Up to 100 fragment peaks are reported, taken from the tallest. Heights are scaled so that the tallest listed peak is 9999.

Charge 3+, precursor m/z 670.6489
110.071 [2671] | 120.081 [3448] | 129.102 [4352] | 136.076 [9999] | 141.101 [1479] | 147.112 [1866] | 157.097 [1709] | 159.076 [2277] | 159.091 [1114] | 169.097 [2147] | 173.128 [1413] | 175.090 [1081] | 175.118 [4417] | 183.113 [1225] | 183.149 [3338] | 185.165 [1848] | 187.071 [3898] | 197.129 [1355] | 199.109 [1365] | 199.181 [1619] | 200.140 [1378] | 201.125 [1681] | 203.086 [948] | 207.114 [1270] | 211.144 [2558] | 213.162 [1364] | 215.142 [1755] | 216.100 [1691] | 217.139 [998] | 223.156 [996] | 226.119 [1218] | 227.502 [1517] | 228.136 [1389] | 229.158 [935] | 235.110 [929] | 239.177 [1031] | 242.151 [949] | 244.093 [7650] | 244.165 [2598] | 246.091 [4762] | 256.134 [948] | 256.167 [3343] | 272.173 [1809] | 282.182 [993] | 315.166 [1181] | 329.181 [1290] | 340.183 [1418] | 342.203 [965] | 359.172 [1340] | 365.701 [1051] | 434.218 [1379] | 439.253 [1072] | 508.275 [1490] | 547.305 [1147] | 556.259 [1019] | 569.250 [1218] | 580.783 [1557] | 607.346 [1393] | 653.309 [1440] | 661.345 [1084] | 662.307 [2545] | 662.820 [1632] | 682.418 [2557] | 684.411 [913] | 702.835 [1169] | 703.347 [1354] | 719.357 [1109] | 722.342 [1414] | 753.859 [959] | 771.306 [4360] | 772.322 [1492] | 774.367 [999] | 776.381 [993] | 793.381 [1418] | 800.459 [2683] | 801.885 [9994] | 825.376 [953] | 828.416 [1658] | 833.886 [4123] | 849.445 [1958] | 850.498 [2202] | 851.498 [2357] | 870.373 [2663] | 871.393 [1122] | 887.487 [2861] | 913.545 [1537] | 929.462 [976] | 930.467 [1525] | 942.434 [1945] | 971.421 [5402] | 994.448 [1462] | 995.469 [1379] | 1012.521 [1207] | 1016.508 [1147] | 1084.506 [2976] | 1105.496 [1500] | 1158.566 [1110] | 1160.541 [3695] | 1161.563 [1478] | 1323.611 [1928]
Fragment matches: 175.118 -> y1; 434.218 -> y3; 547.305 -> y4; 828.416 -> y7; 929.462 -> y8; 1016.508 -> y9; 1160.541 -> y11; 580.783 -> y11²⁺; 1323.611 -> y12; 662.307 -> y12²⁺; 246.091 -> b2; 359.172 -> b3; 994.448 -> b9; 653.309 -> y12-H2O²⁺; 774.367 -> y14-NH3²⁺; 556.259 -> b5-H2O; 315.166 -> int. NLS; 329.181 -> int. LSQ; 110.071 -> Imm-H; 136.076 -> Imm-Y
Suggested sequence: MNLSQLYGSSTSGHIVC[Carbamidomethyl]R
Match confidence: 90%
Modifications: carbamidomethylation on C17
Formula: C83H136N26O28S2
Theoretical neutral mass: 2008.9459 Da
Precursor mass error: -10.4 ppm
Share of listed intensity explained: 23%
Backbone bonds with an ion: 10 of 17
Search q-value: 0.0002
Protein match: Nucleoporin 160 (NUP160, F1MZR0)
Organism: Bos taurus
Observed mass: 2008.925 Da
Residues whose order the peaks leave open: M1-N2, S4-L6, G8-S9, S12-H14, V16-C17

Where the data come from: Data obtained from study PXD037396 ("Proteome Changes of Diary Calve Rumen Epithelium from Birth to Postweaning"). Sample source (organism): Bos taurus. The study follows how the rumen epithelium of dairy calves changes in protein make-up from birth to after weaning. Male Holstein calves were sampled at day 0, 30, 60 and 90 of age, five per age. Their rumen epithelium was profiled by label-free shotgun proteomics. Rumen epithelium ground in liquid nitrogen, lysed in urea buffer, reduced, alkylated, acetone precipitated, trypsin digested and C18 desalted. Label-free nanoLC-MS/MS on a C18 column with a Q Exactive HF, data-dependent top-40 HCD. The sample: strain: Holstein; material: rumen epithelium. Digestion: trypsin. MS/MS on Q Exactive HF, fragmentation by HCD.